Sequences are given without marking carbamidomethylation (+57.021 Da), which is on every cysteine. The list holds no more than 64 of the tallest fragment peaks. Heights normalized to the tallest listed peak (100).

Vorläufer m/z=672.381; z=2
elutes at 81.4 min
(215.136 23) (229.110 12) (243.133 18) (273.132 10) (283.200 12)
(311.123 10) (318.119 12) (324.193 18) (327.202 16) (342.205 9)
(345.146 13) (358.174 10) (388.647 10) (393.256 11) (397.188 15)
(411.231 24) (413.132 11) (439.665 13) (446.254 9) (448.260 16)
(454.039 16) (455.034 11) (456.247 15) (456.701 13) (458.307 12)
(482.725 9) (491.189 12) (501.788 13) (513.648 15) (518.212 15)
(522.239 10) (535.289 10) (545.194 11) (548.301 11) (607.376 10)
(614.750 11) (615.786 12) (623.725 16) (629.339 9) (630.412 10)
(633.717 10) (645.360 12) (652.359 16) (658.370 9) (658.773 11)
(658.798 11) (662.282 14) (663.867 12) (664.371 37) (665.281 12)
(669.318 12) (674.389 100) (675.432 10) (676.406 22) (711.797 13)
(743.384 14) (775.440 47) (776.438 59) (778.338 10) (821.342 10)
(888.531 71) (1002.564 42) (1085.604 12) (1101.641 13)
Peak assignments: 215.14 [a2], 243.13 [b2], 324.19 [b3-H2O], 327.20 [int IVN], 342.21 [b3], 456.25 [b4], 501.79 [y9 2+], 652.36 [b6-H2O], 663.87 [parent-NH3 2+], 674.39 [y6], 775.44 [y7], 888.53 [y8], 1002.56 [y9], 1101.64 [y10]
Rank 1: EIVNLTPMSVIK, 0.90
Mods: none
Molecular formula: C60H106N14O18S
Calculated mass: 1342.7530 Da
Explained intensity: 38%
Bonds covered: 5 of 11
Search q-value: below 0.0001

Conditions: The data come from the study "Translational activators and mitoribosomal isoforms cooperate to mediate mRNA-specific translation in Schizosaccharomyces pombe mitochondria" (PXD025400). Organism(s): Schizosaccharomyces pombe 927. Anti-cMyc immunoprecipitation from mitochondria (Mg2+), short SDS-PAGE migration, Coomassie staining, in-gel trypsin digestion; nanoElute C18 Aurora column 100 min gradient, timsTOF Pro PASEF DDA, m/z 100-1700. Sample conditions: material: mitochondria; extract: anti-cMyc immunoprecipitate. Peptides were produced with trypsin as the protease. MS instrument: timsTOF Pro.